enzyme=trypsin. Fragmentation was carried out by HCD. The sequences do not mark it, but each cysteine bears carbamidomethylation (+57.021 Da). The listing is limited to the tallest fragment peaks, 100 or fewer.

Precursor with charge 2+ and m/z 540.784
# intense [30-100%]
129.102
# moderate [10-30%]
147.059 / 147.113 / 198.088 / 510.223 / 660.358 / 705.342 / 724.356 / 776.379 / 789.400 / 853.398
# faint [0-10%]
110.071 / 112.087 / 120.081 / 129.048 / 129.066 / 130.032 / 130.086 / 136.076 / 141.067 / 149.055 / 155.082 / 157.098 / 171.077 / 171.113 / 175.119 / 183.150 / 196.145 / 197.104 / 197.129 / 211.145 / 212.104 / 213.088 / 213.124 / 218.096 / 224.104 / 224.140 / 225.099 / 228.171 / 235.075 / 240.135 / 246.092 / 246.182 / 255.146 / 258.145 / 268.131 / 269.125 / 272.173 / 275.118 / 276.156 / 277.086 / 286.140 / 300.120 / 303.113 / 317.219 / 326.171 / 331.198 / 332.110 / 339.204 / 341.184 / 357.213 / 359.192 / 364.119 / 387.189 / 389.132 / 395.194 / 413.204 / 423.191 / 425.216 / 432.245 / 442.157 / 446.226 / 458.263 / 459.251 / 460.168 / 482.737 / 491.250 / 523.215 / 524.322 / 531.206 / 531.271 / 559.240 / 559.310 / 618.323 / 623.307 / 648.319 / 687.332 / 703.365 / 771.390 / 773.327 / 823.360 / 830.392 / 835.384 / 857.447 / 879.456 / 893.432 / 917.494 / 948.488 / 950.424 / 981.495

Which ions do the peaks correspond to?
[(129.10, "y1-H2O"), (130.09, "y1-NH3"), (147.11, "y1"), (211.15, "b2-NH3"), (228.17, "b2"), (258.15, "y2-H2O"), (276.16, "y2"), (339.20, "b3-H2O"), (357.21, "b3"), (359.19, "y3-CH4SO"), (364.12, "int SM(+15.99)E"), (423.19, "y3"), (446.23, "y4-CH4SO"), (458.26, "b4"), (459.25, "y8-CH4SO 2+"), (482.74, "y8-NH3 2+"), (491.25, "y8 2+"), (510.22, "y4"), (559.31, "y5-CH4SO"), (623.31, "y5"), (660.36, "y6-CH4SO"), (724.36, "y6"), (789.40, "y7-CH4SO"), (835.38, "y7-H2O"), (853.40, "y7"), (917.49, "y8-CH4SO"), (981.50, "y8")]

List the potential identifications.
1. VKETLSM(+15.99)EK	high, 99%

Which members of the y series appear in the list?
y1, y2, y3, y4, y5, y6, y7 and y8.